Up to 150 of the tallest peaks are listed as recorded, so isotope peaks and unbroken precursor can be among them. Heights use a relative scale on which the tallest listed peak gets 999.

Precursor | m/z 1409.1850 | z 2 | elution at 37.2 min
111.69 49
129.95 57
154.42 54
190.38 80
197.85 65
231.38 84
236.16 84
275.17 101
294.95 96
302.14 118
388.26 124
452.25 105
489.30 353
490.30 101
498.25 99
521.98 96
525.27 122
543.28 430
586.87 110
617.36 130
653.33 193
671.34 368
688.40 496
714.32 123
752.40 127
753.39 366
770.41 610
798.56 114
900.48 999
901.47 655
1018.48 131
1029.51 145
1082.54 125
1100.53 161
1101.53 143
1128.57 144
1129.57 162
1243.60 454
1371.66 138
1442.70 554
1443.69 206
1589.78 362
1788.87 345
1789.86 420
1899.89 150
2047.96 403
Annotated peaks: 275.17 -> y2 +QK; 388.26 -> y3 +L; 489.30 -> y4 +T; 617.36 -> y5 +Q; 688.40 -> y6 +A; 900.48 -> y8 +PD; 1128.57 -> y10 +NN; 1243.60 -> y11 +D; 1371.66 -> y12 +Q; 1442.70 -> y13 +A; 1589.78 -> y14 +F; 1788.87 -> y16 +AQ; 2047.96 -> y18 +MQ; 302.14 -> b3 +TAE; 543.28 -> b5 +QL; 671.34 -> b6 +Q; 770.41 -> b7 +V; 1029.51 -> b9 +MQ; 1100.53 -> b10 +A; 525.27 -> b5-18; 653.33 -> b6-18; 752.40 -> b7-18; 753.39 -> b7-17; 1082.54 -> b10-18; 1899.89 -> b17-18; 1101.53 -> b10 isotope; 1129.57 -> y10 isotope; 1443.69 -> y13 isotope; 1789.86 -> y16 isotope
Call: TAEQLQVMQAQFAQDNNPDAQTLQK
Confidence: firm
Calculated monoisotopic mass: 2816.3399 Da
Bond coverage: 17 of 24
Source protein: LIM/homeobox protein Lhx6 (LHX6, Q9UPM6)
Protein positions: 227-251
Precursor neutral mass: 2816.355 Da
Residues whose order the peaks leave open: T1-E3, Q4-L5, M8-Q9, P18-D19, Q24-K25

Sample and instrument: Origin (species): Homo sapiens. Fragmented using HCD.